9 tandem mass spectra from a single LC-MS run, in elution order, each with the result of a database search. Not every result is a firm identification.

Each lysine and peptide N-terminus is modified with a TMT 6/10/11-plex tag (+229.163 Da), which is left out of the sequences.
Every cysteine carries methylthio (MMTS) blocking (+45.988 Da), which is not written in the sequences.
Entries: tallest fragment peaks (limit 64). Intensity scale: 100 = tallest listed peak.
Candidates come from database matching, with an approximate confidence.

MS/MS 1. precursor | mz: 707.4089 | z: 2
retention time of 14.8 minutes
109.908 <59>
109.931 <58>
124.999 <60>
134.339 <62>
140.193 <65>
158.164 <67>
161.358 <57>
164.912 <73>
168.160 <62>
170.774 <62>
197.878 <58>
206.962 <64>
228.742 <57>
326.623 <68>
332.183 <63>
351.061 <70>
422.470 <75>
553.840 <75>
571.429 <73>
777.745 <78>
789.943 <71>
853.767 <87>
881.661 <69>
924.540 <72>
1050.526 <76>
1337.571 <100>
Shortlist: unidentified

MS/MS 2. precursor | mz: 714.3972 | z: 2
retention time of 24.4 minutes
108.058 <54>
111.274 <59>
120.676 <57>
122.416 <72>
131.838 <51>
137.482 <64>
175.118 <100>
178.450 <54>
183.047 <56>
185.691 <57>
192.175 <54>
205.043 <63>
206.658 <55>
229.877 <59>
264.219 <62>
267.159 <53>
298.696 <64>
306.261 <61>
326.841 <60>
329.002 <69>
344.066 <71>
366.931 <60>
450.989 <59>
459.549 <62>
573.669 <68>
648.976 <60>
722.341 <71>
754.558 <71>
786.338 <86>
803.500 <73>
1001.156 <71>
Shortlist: unassigned

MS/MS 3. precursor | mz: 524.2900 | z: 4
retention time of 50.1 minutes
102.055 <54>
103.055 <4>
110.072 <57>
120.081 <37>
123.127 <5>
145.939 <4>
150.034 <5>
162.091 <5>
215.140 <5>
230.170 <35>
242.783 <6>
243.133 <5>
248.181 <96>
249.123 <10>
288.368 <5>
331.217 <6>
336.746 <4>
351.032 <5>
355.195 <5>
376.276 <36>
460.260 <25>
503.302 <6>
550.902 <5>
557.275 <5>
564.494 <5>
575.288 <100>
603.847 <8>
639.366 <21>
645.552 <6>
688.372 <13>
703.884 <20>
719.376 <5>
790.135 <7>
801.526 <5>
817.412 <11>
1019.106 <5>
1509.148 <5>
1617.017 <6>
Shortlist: not identified

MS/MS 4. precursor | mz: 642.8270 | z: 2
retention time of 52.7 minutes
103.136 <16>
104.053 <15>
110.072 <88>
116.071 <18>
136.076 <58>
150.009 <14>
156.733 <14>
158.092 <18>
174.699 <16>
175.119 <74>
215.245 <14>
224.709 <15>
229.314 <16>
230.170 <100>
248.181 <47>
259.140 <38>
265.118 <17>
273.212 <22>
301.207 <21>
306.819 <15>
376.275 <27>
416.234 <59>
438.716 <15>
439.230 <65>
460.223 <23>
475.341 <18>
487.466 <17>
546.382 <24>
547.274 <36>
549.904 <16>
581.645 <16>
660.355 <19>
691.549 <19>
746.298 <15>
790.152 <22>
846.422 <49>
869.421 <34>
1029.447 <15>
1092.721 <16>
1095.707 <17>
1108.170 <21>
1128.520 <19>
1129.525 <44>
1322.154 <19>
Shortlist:
1. ADMLADYTR (0.80)
Assignments:
ion	m/z
immonium M	104.05
immonium Y	136.08
y1-NH3	158.09
y1	175.12
intact tag	230.17
y2-NH3	259.14
internal YT	265.12
a1	273.21
b1	301.21
b2	416.23
y3	439.23
b3	547.27
b4	660.36
b6	846.42
y7	869.42

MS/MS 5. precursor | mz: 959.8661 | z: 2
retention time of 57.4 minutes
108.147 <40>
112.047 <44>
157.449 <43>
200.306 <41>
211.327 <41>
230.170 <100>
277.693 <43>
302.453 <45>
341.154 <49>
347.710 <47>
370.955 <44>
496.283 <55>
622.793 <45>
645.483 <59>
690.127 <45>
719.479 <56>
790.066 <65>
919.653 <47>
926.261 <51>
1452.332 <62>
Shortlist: unknown

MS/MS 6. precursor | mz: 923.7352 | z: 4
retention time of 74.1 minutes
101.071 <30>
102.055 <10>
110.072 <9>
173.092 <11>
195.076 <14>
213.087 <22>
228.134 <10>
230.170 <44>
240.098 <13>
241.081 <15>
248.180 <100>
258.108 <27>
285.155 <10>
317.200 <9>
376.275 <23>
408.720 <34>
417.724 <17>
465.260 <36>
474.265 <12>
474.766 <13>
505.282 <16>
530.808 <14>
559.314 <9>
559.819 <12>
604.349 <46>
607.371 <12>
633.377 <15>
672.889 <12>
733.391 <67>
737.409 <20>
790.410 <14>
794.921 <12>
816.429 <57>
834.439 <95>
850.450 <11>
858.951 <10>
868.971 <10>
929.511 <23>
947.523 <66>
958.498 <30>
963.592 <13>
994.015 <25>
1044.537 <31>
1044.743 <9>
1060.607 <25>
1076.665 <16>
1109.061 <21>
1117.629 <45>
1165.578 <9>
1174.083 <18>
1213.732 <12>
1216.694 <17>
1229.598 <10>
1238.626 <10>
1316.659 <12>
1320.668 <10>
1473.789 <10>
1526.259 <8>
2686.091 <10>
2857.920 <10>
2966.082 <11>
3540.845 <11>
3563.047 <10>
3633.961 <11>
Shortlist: not identified

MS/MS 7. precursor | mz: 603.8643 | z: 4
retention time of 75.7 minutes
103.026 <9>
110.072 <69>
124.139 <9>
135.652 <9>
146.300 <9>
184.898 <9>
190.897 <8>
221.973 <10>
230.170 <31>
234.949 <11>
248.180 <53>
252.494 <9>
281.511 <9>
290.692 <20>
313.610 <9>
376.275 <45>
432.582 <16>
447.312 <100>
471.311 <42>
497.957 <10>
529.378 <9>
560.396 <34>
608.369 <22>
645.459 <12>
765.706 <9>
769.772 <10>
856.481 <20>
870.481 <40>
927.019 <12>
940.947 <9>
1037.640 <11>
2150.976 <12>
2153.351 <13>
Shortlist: unknown

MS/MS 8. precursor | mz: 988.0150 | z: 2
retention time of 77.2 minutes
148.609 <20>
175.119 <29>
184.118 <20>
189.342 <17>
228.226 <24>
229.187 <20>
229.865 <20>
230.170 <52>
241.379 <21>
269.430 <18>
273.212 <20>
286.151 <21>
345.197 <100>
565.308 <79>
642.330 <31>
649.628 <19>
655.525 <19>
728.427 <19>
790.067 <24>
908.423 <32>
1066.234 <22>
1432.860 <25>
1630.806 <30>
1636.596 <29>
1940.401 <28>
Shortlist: no reliable match

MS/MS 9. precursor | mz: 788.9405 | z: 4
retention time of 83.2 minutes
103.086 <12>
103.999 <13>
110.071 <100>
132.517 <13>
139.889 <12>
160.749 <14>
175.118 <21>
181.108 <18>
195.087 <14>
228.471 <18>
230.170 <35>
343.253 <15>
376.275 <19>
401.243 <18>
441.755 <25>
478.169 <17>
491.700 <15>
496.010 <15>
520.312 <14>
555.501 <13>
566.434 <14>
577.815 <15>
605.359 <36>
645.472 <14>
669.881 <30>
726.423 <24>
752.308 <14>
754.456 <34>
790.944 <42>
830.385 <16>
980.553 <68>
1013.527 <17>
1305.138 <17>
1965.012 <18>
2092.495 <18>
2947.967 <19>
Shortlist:
1. RDVQTPLAVELEVLDGHAPEPGQLLAR (0.90)
Organism: Oryctolagus cuniculus
Order not shown by the fragments: R1-L7, A8-V9, V13-A18, P19-E20, P21-A26
Assignments:
ion	m/z
immonium H	110.07
y1	175.12
internal GH	195.09
intact tag	230.17
b7++	520.31
b9++	605.36
b10++	669.88
b11++	726.42
y7	754.46
b12++	790.94
y9	980.55
y19-NH3++	1013.53

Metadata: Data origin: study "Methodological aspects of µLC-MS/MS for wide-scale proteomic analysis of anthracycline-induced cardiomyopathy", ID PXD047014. The sample originates from Oryctolagus cuniculus. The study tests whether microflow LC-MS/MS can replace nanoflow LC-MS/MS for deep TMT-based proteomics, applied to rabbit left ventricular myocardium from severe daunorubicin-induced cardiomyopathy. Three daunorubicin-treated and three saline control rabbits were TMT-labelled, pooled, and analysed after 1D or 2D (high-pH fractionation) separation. Sample conditions: strain: New Zealand White; material: left ventricular myocardium; tmt channels: daunorubicin-treated and saline control, 3 animals each. Digestion enzyme: trypsin. Which instrument and fragmentation? Q Exactive and HCD.